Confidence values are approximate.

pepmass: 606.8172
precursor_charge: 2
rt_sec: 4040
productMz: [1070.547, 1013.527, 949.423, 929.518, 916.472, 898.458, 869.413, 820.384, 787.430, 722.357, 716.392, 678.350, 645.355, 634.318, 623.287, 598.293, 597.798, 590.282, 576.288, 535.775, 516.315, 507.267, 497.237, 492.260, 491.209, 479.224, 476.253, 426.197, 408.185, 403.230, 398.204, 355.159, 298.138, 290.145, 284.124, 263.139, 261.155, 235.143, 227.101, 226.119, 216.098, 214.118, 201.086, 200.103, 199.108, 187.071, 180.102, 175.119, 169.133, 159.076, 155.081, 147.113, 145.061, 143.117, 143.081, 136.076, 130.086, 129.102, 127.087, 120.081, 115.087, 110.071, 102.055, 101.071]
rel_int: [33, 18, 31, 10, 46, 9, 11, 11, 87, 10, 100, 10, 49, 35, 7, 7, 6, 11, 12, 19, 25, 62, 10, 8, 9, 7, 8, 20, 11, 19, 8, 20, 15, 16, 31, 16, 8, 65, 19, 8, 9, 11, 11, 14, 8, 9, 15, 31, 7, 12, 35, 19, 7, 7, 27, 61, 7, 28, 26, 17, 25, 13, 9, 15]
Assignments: y1 (175.119), y2 (290.145), y3 (403.230), y4 (516.315), y5 (645.355), y6 (716.392), y7 (787.430), y8 (916.472), y9 (1013.527), y9(2+) (507.267), y10 (1070.547), y10(2+) (535.775), b2 (143.081), b3 (200.103), b5 (426.197), b6 (497.237), y8-H2O (898.458), b5-H2O (408.185), b6-H2O (479.224), a2 (115.087), a5 (398.204), int. GP-CO (127.087), int. GP (155.081), int. PE-CO (199.108), int. EA (201.086), int. AGP (226.119), int. PE (227.101), int. GPE (284.124), int. PEA (298.138), int. AGPE (355.159), imm(E) (102.055)
Candidate peptides:
#1 AAGPEAAELIDR - 99%
Mods: none
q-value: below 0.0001
Measured neutral mass: 1211.620 Da
Probable second peptide in the scan: YVEADPFEGGK/2 at m/z 606.28, with y1 (147.113), y3 (261.155), b2 (263.139), y6 (634.318), y8 (820.384), y9 (949.423)

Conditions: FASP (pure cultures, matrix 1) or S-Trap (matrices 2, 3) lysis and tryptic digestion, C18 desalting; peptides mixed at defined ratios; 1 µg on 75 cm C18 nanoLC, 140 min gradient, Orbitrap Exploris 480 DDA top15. Protease used: trypsin. Data were collected with HCD fragmentation on Orbitrap Exploris 480.